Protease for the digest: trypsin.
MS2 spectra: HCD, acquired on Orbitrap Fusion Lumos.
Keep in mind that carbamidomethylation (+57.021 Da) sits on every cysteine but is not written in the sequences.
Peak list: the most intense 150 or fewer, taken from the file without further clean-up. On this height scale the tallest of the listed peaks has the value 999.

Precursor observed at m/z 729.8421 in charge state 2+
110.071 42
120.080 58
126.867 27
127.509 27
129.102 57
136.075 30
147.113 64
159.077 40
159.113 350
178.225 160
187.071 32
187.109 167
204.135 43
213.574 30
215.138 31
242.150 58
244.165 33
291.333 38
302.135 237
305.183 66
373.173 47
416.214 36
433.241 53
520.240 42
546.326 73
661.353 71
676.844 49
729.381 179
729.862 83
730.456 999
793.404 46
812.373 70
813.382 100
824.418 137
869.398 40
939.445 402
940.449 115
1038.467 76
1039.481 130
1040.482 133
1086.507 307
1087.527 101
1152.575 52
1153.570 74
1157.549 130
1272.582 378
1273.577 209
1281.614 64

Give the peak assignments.
147.113 [y(1) +K], 204.135 [y(2) +G], 305.183 [y(3) +T], 433.241 [y(4) +Q], 546.326 [y(5) +L], 661.353 [y(6) +D], 824.418 [y(7) +Y], 939.445 [y(8) +D], 1086.507 [y(9) +F], 1157.549 [y(10) +A], 1272.582 [y(11) +D], 187.109 [b(2) +SV], 302.135 [b(3) +D], 373.173 [b(4) +A], 520.240 [b(5) +F], 129.102 [y(1)-H2O], 416.214 [y(4)-NH3], 159.113 [a(2)], 159.077 [internal TG], 187.071 [internal DA], 242.150 [internal LQ], 120.080 [imm. F], 136.075 [imm. Y], 940.449 [y(8) isotope], 1273.577 [y(11) isotope]

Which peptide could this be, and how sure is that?
SVDAFDYDLQTGK, very strong, 99%

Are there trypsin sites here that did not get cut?
Missed sites: 0.